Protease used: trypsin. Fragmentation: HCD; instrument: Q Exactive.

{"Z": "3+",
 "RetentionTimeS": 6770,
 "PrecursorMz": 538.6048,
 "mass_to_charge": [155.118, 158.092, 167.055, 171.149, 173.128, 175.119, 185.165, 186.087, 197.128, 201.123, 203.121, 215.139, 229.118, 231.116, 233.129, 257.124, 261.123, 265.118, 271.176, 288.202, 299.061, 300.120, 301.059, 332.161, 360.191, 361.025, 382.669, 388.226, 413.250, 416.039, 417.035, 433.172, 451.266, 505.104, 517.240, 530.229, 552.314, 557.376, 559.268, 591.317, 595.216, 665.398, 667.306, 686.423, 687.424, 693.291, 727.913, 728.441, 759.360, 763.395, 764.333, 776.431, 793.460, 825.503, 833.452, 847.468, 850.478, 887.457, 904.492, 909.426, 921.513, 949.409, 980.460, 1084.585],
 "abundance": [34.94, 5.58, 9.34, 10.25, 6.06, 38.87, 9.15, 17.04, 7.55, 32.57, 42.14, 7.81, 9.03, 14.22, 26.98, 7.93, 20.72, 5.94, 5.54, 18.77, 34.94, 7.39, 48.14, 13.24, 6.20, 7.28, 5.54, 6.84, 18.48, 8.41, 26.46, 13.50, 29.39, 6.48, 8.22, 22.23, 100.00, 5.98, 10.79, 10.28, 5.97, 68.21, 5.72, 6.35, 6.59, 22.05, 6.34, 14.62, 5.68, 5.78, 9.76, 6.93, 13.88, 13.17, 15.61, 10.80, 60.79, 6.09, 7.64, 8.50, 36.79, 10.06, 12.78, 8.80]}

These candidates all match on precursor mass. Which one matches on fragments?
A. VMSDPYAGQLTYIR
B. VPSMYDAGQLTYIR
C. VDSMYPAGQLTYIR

Select A (VMSDPYAGQLTYIR). The b and y ions that match come to 16 for A, 12 for B and 13 for C.

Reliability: firm, 99%
Peak labels:
ion	m/z
y4	552.314
y5	665.398
y7	850.478
a2	203.121
y1	175.119
y8	921.513
y3	451.266
int(PY-CO)	233.129
b5	530.229
b6	693.291
int(PY)	261.123
y2	288.202
int(GQ)	186.087
y7-NH3	833.452
b2	231.116
y6	793.460
b4	433.172
int(PYA)	332.161
y10++	591.317
b9	949.409
b7	764.333
y9	1084.585
int(PYAGQ)	517.240
int(AGQ)	257.124
int(LT)	215.139
y8-NH3	904.492
int(LT-H2O)	197.128
int(SDP)	300.120
y6-NH3	776.431
y6-H2O++	388.226
int(TY)	265.118
y1-NH3	158.092
y2-NH3	271.176